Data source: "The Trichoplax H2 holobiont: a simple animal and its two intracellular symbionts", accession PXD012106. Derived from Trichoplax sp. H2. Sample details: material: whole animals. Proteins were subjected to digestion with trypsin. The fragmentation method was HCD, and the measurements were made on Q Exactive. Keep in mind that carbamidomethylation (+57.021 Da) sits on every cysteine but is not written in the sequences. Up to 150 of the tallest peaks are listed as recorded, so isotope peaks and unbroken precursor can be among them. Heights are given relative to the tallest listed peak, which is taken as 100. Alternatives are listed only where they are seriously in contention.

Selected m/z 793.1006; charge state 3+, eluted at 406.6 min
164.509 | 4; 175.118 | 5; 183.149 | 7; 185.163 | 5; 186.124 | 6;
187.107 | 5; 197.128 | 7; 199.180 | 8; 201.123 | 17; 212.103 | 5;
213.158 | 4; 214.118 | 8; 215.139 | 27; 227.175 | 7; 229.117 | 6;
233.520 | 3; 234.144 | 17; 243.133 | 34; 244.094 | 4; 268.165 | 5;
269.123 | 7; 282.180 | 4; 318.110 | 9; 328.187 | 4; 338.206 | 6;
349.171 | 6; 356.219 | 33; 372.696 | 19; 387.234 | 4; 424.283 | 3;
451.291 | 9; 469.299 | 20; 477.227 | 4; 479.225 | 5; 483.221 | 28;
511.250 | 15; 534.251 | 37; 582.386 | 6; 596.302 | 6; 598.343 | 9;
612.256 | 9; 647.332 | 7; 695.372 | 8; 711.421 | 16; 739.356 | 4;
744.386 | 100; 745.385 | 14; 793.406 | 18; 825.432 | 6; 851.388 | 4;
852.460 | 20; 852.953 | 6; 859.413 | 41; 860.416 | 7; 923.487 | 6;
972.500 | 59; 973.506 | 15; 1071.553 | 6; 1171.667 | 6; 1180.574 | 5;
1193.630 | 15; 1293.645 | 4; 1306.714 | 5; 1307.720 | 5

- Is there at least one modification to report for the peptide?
  No, none.

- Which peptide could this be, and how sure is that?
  {"ELLLLEPNGVDLVLDPLGGADSK": "99%"}

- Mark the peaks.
  - 744.386: y(8)
- 972.500: y(10)
- 859.413: y(9)
- 534.251: y(6)
- 243.133: b(2)
- 356.219: b(3)
- 483.221: int PNGVD
- 215.139: a(2)
- 469.299: b(4)
- 372.696: y(8)^2
- 201.123: int DL-CO
- 234.144: y(2)
- 711.421: b(6)
- 973.506: y(10) 13C
- 511.250: int PLGGAD
- 1193.630: b(11)
- 745.385: y(8) 13C
- 451.291: b(4)-H2O
- 199.180: int LL-CO
- 227.175: int LL
- 860.416: y(9) 13C
- 647.332: y(7)
- 269.123: int PNG
- 229.117: int DL
- 349.171: y(3)
- 1071.553: y(11)
- 338.206: b(3)-H2O
- 825.432: y(17)-NH3^2
- 582.386: b(5)
- 596.302: int PNGVDL
- 185.163: int LV-CO
- 212.103: int PN
- 268.165: int PLG
- 1306.714: b(12)
- 1307.720: b(12) 13C
- 244.094: int GAD
- 328.187: int VDL
- 213.158: int LV
- 477.227: y(5)

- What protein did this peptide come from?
  Enoyl reductase (ER) domain-containing protein (TRIADDRAFT_13142, B3S5H8, Trichoplax adhaerens), residues 199 to 221.

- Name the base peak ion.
  Peak at m/z 744.386, assigned y(8): the last 8 residues (PLGGADSK), charge 1+.

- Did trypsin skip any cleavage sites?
  Zero missed sites.